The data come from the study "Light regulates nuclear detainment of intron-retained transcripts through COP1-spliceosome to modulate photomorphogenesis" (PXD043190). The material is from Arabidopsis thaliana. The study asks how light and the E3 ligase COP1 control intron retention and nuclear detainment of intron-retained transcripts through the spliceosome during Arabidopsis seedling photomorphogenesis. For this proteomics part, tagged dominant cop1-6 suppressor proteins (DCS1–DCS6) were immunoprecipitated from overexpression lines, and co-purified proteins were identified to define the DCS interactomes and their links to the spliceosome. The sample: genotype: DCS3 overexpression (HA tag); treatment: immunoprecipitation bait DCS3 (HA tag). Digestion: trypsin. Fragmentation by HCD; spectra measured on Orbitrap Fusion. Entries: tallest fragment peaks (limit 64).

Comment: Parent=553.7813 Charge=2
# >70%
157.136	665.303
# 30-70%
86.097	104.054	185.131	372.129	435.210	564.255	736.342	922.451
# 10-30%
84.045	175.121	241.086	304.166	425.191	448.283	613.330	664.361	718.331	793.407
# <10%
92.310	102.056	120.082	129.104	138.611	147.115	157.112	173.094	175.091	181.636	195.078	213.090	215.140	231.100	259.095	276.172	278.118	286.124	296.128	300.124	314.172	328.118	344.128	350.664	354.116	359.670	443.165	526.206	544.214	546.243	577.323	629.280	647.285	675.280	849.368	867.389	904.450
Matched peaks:
84.045  immonium E-H2O
86.097  immonium L/I
102.056  immonium E
129.104  y1-H2O
147.115  y1
157.136  a2
185.131  b2
314.172  b3
448.283  y4
577.323  y5
664.361  y6
793.407  y7
904.450  y8-H2O
922.451  y8
ID: ALEESESTLK 99%
PTMs: none
Monoisotopic mass: 1105.5503 Da
Mass error: -2.0 ppm
Backbone bonds with an ion: 6 of 9
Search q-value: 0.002
Measured neutral mass: 1105.548 Da
Residues whose order the peaks leave open: A1-L2, S7-L9